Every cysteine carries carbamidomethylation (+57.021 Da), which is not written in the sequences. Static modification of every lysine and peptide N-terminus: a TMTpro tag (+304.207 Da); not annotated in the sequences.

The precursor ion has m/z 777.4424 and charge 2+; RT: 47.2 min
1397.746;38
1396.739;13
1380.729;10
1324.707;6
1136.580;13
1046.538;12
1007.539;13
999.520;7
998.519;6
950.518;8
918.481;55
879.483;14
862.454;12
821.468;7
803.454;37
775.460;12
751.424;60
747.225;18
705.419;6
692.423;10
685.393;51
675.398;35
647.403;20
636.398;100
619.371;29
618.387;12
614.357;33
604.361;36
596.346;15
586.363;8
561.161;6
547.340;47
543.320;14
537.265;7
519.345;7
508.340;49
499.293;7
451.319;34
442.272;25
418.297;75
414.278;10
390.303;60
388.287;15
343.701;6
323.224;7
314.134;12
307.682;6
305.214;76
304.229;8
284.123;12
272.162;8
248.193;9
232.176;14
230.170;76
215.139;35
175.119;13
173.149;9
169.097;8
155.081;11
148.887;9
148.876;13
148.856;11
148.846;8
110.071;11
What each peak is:
m/z 636.398: y_3
m/z 305.214: cleaved tag
m/z 418.297: b_1
m/z 751.424: y_4
m/z 390.303: a_1
m/z 918.481: b_6
m/z 508.340: y_2
m/z 547.340: b_2
m/z 803.454: b_5
m/z 604.361: b_3
m/z 675.398: b_4
m/z 451.319: y_1
m/z 619.371: y_3-NH3
m/z 647.403: a_4
m/z 879.483: y_5
m/z 1007.539: y_7
m/z 1136.580: y_8
m/z 618.387: y_3-H2O
m/z 775.460: a_5
m/z 1046.538: b_7
m/z 862.454: y_5-NH3
m/z 950.518: y_6
m/z 519.345: a_2
Peptide call: IEGAQN[Deamidated]QGK (99%)
Theoretical neutral mass: 1552.8706 Da
Precursor mass error: -0.2 ppm
Protein match: Ribosome-binding protein 1 (Rrbp1, Q99PL5)
Organism: Mus musculus
Observed mass: 1552.870 Da
Residues whose order the peaks leave open: none

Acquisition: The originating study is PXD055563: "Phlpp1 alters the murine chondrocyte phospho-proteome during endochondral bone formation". Source organism: Mus musculus. The sample: material: chondrocytes; extract: total protein (unenriched); fraction: 10. For digestion, trypsin was used. Mass spectrometer: Orbitrap Fusion Lumos.